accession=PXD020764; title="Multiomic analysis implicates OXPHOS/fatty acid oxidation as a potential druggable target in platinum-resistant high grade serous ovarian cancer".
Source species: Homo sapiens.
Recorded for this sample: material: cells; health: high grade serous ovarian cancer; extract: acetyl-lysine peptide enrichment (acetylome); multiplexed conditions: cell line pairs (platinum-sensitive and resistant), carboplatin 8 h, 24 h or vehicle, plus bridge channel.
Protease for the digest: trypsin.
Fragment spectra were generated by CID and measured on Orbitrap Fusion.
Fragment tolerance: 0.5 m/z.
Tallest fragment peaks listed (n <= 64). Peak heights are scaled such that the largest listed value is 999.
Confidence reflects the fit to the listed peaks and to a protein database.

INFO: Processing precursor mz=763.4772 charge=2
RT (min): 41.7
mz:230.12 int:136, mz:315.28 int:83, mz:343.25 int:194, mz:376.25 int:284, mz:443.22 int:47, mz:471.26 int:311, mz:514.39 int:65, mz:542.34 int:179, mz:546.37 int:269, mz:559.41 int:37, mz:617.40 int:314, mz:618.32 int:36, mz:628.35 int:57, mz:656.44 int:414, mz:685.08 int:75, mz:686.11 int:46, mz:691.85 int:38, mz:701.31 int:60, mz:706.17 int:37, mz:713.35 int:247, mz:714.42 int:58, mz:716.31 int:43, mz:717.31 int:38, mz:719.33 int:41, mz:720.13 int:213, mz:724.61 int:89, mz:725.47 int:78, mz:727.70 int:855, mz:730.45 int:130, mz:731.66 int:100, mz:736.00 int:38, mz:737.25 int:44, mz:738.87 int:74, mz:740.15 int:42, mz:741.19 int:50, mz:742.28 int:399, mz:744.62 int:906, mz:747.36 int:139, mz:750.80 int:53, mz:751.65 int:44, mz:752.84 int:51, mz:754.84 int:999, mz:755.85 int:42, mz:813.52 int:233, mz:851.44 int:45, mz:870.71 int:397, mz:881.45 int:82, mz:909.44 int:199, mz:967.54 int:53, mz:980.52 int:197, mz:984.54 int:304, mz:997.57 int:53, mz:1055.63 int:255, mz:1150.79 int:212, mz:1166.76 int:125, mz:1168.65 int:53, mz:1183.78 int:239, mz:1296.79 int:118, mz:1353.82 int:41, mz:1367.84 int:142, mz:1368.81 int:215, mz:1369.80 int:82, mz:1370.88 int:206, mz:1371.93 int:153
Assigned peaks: a1 = 315.28, b1 = 343.25, y1 = 376.25, a2 = 443.22, b2 = 471.26, a3 = 514.39, b3 = 542.34, y2 = 546.37, y3 = 617.40, y3 13C = 618.32, a4 = 628.35, b4 = 656.44, b5 = 713.35, b5 13C = 714.42, p-H2O++ = 754.84, y5 = 813.52, y6 = 870.71, b7 = 909.44, y7-NH3 = 967.54, b8 = 980.52, y7 = 984.54, y8 = 1055.63, b9 = 1150.79, y9 = 1183.78
Putative IDs: {"(tmt)-LQANGPVAK(ac)K(tmt)": 0.99}
Modifications: a TMT 6/10/11-plex tag on the N-terminus, acetylation on K9 and a TMT 6/10/11-plex tag on K10 | Precursor mass error: +0.3 ppm | Bond coverage: 8 of 9 | Neutral mass: 1524.940 Da